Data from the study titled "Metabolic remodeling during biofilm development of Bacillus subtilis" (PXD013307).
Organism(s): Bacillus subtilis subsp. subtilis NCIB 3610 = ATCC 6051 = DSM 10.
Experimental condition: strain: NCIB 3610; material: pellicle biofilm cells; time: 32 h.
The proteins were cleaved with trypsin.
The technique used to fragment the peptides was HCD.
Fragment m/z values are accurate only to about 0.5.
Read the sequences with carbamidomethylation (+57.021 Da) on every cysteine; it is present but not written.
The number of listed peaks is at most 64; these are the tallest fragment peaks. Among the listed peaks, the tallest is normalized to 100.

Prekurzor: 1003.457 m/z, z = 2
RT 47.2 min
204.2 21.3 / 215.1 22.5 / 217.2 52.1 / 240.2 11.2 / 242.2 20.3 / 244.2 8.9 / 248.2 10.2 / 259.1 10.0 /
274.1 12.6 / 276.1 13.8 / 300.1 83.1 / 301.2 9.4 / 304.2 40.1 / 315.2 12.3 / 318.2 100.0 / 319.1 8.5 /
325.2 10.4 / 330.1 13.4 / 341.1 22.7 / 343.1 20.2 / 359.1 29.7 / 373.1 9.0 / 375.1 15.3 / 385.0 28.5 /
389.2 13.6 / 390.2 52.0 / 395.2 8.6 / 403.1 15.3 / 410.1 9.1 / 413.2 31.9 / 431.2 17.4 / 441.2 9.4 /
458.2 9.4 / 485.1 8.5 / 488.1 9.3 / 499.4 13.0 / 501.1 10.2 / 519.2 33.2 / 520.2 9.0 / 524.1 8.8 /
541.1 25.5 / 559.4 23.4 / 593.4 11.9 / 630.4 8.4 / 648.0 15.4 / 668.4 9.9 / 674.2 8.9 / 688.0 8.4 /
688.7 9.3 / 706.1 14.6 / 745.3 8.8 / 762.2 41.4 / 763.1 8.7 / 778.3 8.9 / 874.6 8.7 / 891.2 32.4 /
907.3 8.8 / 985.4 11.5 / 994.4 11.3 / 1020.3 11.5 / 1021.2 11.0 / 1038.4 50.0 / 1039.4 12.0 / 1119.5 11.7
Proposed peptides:
* TDTIQFVYFENEEGEGK (confidence 99%)
Modifications: none; Monoisotopic mass: 2004.8953 Da; Matched intensity: 57%; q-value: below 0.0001; Protein: Uncharacterized protein YgaN (ygaN, P97028); Organism: Bacillus subtilis
Peak annotations:
204.2: y2
217.2: b2
300.1: b3-H2O
315.2: y3-H2O
318.2: b3
373.1: y4-NH3
390.2: y4
403.1: a4
413.2: b4-H2O
431.2: b4
519.2: y5
520.2: y5 13C
541.1: b5-H2O
559.4: b5
648.0: y6
706.1: b6
745.3: y7-NH3
762.2: y7
763.1: y7 13C
891.2: y8
994.4: parent-H2O^2
1020.3: y9-H2O
1038.4: y9
1039.4: y9 13C